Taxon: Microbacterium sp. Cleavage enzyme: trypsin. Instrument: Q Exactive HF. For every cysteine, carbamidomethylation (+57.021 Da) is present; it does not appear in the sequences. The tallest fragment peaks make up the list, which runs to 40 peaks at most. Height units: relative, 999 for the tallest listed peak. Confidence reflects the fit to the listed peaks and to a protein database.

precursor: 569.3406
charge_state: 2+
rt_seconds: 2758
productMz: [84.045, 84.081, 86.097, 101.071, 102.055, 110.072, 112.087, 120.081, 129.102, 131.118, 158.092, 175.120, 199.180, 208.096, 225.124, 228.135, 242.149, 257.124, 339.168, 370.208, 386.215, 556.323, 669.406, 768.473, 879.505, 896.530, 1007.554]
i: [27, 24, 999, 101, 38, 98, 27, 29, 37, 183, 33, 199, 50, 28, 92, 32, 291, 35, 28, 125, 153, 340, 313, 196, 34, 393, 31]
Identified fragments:
175.12: y1 +R
386.22: y4 +GPG
556.32: y6 +GI
669.41: y7 +L
768.47: y8 +V
896.53: y9 +Q
242.15: b2 +IQ
370.21: b3 +Q
158.09: y1-NH3
879.51: y9-NH3
1007.55: y10-NH3
225.12: b2-NH3
228.14: int(QV)
257.12: int(QQ)
84.05: imm. Q-NH3
86.10: imm. L/I
101.07: imm. Q
112.09: imm. R-NH3
Best hit: IQQVLGIGPGR
Reliability: 0.99
Modifications: none
Formula: C50H88N16O14
Theoretical neutral mass: 1136.6666 Da
Precursor error: +0.0 ppm
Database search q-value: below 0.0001
Measured neutral mass: 1136.667 Da
Order not shown by the fragments: I1-Q2, G6-I7, G8-G10